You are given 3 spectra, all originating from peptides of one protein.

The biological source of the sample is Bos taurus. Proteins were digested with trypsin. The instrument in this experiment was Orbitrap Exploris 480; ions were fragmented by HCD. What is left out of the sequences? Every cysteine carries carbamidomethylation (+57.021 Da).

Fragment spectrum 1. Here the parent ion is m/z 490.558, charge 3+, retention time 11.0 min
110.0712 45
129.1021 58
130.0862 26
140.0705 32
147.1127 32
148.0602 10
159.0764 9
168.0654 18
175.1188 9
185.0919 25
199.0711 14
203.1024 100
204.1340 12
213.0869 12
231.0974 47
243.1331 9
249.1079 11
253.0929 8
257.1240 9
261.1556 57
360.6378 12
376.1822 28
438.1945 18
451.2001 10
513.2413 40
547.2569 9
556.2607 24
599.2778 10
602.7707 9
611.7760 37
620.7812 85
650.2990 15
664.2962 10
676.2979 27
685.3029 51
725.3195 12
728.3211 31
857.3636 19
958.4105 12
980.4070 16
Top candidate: TEEERTPNHDGGK 99%
Interpreted peaks: a2 203.1024; y1-H2O 129.1021; y3 261.1556; b2 231.0974; H immonium 110.0712; y5 513.2413; y11-NH3++ 611.7760; y1 147.1127; b6-H2O 728.3211; y4 376.1822; y12-NH3++ 676.2979; y1-NH3 130.0862; b2-H2O 213.0869; y2 204.1340; y10-NH3++ 547.2569; y5++ 257.1240; internal-HD 253.0929

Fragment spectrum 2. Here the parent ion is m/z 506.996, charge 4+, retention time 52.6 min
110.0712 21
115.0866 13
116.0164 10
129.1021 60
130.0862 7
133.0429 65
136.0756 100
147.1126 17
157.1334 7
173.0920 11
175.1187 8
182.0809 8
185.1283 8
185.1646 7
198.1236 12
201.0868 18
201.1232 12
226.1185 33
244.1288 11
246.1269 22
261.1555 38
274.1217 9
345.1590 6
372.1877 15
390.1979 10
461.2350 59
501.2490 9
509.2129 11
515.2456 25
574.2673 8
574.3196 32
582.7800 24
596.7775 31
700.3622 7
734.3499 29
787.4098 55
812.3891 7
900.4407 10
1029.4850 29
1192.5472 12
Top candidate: KVDKNDEAEYVCIAENK 99%
Interpreted peaks: Y immonium 136.0756; C(cam) immonium 133.0429; y1-H2O 129.1021; y4 461.2350; y2 261.1555; y5 574.3196; b10++ 596.7775; y6 734.3499; b9 1029.4850; b9++ 515.2456; internal-CI-CO 246.1269; internal-EA 201.0868; y1 147.1126; y3-H2O 372.1877; b10 1192.5472; y2-NH3 244.1288; internal-EA-CO 173.0920; y3 390.1979; b8 900.4407; internal-CI 274.1217; internal-IA 185.1283; y1-NH3 130.0862; internal-IA-CO 157.1334; b6 700.3622; internal-CIA 345.1590

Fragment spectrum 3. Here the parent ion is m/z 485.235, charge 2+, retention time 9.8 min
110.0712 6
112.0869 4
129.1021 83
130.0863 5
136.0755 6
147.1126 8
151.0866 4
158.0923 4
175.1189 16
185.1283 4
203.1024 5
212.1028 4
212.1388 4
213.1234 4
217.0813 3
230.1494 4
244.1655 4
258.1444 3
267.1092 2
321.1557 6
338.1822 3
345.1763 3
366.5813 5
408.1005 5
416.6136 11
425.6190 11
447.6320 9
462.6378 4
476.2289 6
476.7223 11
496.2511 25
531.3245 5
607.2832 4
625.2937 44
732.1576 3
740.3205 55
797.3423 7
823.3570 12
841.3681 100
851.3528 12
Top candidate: KTDEGTYR 99%
Interpreted peaks: y7 841.3681; y6 740.3205; y5 625.2937; y4 496.2511; y1 175.1189; y7-H2O 823.3570; p-NH3++ 476.7223; p-H2O++ 476.2289; Y immonium 136.0755; y2-NH3 321.1557; y5-H2O 607.2832; y1-NH3 158.0923; R-NH3 immonium 112.0869; b2 230.1494; b2-H2O 212.1388; b2-NH3 213.1234; y2 338.1822; internal-TD 217.0813; b3 345.1763

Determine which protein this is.
Neural cell adhesion molecule 1 (NCAM1, P31836).

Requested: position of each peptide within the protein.
KTDEGTYR (181-188), KVDKNDEAEYVCIAENK (275-291), TEEERTPNHDGGK (791-803).

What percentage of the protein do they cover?
The protein has 853 residues and they cover 38 of them (4%).